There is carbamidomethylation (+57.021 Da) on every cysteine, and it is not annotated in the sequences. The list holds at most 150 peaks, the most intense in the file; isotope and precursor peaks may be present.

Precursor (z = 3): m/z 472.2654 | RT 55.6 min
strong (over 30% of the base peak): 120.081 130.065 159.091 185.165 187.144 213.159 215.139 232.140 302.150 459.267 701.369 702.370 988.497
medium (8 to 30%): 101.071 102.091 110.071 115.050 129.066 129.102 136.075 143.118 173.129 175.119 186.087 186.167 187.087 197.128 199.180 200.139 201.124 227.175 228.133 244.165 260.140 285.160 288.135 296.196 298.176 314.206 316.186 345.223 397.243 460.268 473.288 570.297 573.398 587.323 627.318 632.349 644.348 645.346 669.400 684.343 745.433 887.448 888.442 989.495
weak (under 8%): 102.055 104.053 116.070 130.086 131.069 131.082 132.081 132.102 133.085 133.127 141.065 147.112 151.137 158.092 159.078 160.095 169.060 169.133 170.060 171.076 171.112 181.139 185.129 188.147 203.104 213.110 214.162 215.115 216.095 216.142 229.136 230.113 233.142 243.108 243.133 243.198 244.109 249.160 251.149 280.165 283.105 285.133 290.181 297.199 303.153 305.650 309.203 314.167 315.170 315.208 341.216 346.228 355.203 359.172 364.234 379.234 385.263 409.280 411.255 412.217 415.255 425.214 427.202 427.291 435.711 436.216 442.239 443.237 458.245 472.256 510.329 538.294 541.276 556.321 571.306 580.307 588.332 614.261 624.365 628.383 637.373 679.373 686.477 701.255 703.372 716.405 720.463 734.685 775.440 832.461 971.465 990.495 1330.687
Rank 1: IVTITWGGQNIGR, probability 0.99
Precursor error: +1.1 ppm; Explained intensity: 65%; Bonds covered: 11 of 12; Protein match: Filamin-A (FLNA, P21333); Position in protein: 551-563; Organism: Homo sapiens
Annotation:
  101.07 imm(Q)
  115.05 int. GG
  143.12 int. IG-CO
  158.09 y1-NH3+
  159.09 imm(W)
  160.10 imm(W) iso1
  171.11 int. IG
  173.13 int. VT-CO
  175.12 y1+
  185.17 a2+
  186.09 int. GQ
  186.17 a2+ iso1
  187.14 int. TI-CO
  188.15 int. TI-CO iso1
  197.13 int. TI-H2O
  200.14 int. NI-CO
  201.12 int. VT
  213.16 b2+
  214.16 b2+ iso1
  215.12 y2-NH3+
  215.14 int. TI
  216.14 int. TI iso1
  228.13 int. NI
  229.14 int. NI iso1
  232.14 y2+
  233.14 y2+ iso1
  243.11 int. QN
  244.11 int. WG
  260.14 int. TW-CO
  288.14 int. TW
  296.20 b3-H2O+
  297.20 b3-H2O+ iso1
  298.18 int. TIT-H2O
  314.17 y6-NH3++
  314.21 b3+
  315.21 b3+ iso1
  316.19 int. TIT
  345.22 y3+
  346.23 y3+ iso1
  409.28 b4-H2O+
  415.26 int. VTIT
  427.29 b4+
  435.71 y8-NH3++
  442.24 y4-NH3+
  459.27 y4+
  460.27 y4+ iso1
  510.33 b5-H2O+
  570.30 y5-NH3+
  587.32 y5+
  588.33 y5+ iso1
  627.32 y6-NH3+
  644.35 y6+
  645.35 y6+ iso1
  684.34 y7-NH3+
  701.37 y7+
  702.37 y7+ iso1
  703.37 y7+ iso2
  887.45 y8+
  971.47 y9-NH3+
  988.50 y9+
  989.50 y9+ iso1
  990.50 y9+ iso2

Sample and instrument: The sample originates from Homo sapiens. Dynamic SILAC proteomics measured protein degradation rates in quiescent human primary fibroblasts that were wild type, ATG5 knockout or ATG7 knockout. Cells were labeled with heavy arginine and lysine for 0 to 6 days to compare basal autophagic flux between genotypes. Experimental condition: strain: HCA2-hTert; material: primary fibroblasts; genotype: ATG5 knockout; treatment: heavy SILAC labeling (13C6 Arg, 13C6 Lys); time: 4 days of labeling; medium: SILAC MEM with 15% dialyzed FBS; setting: confluent quiescent culture; fraction: 8. How were the ions fragmented? By HCD.